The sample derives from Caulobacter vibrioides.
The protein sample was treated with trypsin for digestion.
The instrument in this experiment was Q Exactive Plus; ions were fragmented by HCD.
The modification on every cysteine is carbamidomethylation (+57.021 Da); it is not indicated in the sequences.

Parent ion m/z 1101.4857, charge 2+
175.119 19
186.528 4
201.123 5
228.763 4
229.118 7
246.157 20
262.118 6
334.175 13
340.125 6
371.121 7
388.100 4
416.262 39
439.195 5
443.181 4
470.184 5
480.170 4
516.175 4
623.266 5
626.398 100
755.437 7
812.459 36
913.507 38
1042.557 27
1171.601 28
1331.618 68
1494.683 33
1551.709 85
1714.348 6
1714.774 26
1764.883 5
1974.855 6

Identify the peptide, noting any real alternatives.
VEDGSYGYCEETGEPIGLAR
Conf.: 99%

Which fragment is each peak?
[(626.398, "y6"), (1551.709, "y14"), (1331.618, "y12"), (416.262, "y4"), (913.507, "y9"), (812.459, "y8"), (1494.683, "y13"), (1171.601, "y11"), (1042.557, "y10"), (1714.774, "y15"), (246.157, "y2"), (175.119, "y1"), (755.437, "y7"), (229.118, "b2"), (470.184, "b5-H2O"), (201.123, "a2")]

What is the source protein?
RNA polymerase-binding transcription factor DksA (dksA, B8H0C0), residues 96 to 115.